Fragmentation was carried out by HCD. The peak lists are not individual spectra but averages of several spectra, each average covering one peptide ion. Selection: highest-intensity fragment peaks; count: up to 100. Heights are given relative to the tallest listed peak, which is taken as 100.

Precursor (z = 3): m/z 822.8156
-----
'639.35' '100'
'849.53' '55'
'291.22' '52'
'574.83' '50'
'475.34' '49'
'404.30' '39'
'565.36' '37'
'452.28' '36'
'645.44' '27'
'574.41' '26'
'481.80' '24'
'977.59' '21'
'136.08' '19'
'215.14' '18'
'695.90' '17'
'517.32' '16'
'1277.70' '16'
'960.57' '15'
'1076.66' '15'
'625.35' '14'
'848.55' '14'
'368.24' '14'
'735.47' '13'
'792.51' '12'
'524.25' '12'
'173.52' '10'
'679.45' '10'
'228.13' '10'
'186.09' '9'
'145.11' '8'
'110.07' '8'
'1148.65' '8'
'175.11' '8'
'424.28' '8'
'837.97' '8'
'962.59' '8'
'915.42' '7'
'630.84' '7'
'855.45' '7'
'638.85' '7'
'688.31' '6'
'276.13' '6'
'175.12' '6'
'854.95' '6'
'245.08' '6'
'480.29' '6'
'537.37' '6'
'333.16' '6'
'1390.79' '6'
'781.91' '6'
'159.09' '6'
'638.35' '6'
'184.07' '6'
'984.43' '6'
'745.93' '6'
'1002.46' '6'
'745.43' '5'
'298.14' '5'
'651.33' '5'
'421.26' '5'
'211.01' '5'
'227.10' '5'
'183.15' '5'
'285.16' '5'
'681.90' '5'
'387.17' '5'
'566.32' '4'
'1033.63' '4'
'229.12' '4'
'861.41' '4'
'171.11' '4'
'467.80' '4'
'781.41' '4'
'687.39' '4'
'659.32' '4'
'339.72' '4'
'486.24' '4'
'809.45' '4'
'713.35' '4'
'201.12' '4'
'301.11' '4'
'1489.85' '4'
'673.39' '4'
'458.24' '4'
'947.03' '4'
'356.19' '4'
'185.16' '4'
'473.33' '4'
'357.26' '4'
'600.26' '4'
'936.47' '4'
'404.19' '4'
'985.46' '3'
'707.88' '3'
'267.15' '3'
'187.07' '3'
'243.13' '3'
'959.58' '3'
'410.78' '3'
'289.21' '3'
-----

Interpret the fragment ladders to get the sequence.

A neutral mass of 2465.425 Da follows from the precursor at m/z 822.8156 with charge 3+.

y series, reading in from the C-terminus, initial value water plus a proton (19.018):
y1 291.22: +272.20 = K(+144.10)
y2 404.30: +113.08 = L/I
y3 475.34: +71.04 = A
y4 574.41: +99.07 = V
y5 645.44: +71.03 = A
y6 792.51: +147.07 = F
y7 849.53: +57.02 = G
y8 977.59: +128.06 = Q
y9 1076.66: +99.07 = V
Going from the last y ion to the whole peptide (MH+): 1389.77 = a gap, not read here

Stepping through the b ions from the N-terminus, beginning from a proton (1.007):
b ion 452.28: +451.27 = a gap, not read here
b ion 565.36: +113.08 = L/I
b ion 735.47: +170.11 = a gap that fits A + V, or G + L/I (order open)
b ion 848.55: +113.08 = L/I
b ion 962.59: +114.04 = N
b ion 1033.63: +71.04 = A
b ion 1148.65: +115.02 = D
b ion 1277.70: +129.05 = E
b ion 1390.79: +113.09 = L/I
b ion 1489.85: +99.06 = V

Putting the steps together: {451.27}L{170.11}LNADELVQGFAVALK[iTRAQ4plex]. This is not a full sequence. L is written for L/I.

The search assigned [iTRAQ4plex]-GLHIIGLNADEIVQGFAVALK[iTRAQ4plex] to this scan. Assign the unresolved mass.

The gap of 451.27 is [iTRAQ4plex]-GLH, calculated 451.267.
The gap of 170.11 is IG, calculated 170.106.
Peptide mass: 2465.425 Da (calculated).

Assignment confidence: confident
Ions assigned: 110.07: Imm-H, 145.11: whole tag, 171.11: internal IG, 186.09: internal NA, 187.07: internal AD, 215.14: internal EI-CO, 228.13: internal LN, 243.13: internal EI, 245.08: internal DE, 276.13: internal GFA, 285.16: internal GLN, 291.22: y1, 301.11: internal NAD, 333.16: internal QGF, 339.72: b5^2, 356.19: internal GLNA, 368.24: b6^2, 404.19: internal QGFA, 404.30: y2, 421.26: internal HIIG, 424.28: a3, 452.28: b3, 475.34: y3, 481.80: b8^2, 517.32: b9^2, 537.37: a4, 565.36: b4, 566.32: b10-NH3^2, 574.41: y4, 574.83: b10^2, 630.84: b11-NH3^2, 639.35: b11^2, 645.44: y5, 687.39: b12-NH3^2, 695.90: b12^2, 735.47: b6, 745.43: b13^2, 745.93: b13^2 13C, 792.51: y6, 809.45: b14^2, 837.97: b15^2, 848.55: b7, 849.53: y7, 947.03: b17^2, 960.57: y8-NH3, 962.59: b8, 977.59: y8, 1033.63: b9, 1076.66: y9, 1148.65: b10, 1277.70: b11, 1390.79: b12, 1489.85: b13